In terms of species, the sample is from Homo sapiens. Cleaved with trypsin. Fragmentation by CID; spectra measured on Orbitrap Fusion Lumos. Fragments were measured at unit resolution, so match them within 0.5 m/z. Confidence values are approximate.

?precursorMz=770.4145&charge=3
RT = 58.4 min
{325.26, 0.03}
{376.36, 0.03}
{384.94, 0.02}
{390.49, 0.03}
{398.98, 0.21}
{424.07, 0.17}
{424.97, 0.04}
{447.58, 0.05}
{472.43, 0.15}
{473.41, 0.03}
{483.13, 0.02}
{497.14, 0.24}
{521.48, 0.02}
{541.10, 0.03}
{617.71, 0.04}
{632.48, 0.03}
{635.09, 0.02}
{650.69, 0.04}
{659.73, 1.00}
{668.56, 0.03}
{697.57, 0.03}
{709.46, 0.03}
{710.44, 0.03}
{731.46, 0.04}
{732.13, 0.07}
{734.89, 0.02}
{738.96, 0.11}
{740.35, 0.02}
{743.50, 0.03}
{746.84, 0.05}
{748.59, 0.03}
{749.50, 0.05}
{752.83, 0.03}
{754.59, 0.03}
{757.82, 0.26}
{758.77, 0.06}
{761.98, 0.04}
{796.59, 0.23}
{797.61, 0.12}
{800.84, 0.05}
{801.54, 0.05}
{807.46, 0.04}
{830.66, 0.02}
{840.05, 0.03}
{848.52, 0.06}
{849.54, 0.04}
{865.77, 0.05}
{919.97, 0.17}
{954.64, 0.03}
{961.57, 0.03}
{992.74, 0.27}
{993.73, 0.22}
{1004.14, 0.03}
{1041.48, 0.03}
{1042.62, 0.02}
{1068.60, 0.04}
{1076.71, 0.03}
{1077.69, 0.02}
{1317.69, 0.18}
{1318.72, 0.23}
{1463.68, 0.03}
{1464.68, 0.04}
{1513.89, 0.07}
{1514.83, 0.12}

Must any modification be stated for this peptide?
Yes. Mods: a TMT 6/10/11-plex tag on K2.

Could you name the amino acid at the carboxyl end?
Residue: arginine (R).

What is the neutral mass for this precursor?
Neutral mass: 2308.222 Da; formula: (m/z − 1.00728) × 3.

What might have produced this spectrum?
NK(+229.16)PQVPVPGSDISETQVER
Confidence: confident
Also possible: none

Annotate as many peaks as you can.
398.98: b5²⁺, 472.43: b2, 473.41: b2 M+1, 497.14: b7²⁺, 632.48: y5, 659.73: y12²⁺, 697.57: b4, 731.46: b12²⁺, 743.50: y6-H2O, 757.82: y14²⁺, 796.59: b5, 797.61: b5 M+1, 848.52: y7, 849.54: y7 M+1, 961.57: y8, 992.74: b7, 1076.71: y9, 1077.69: y9 M+1, 1317.69: y12, 1513.89: y14

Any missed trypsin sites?
Zero.

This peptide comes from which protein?
PIN2/TERF1-interacting telomerase inhibitor 1 (PINX1, Q96BK5), residues 191 to 209.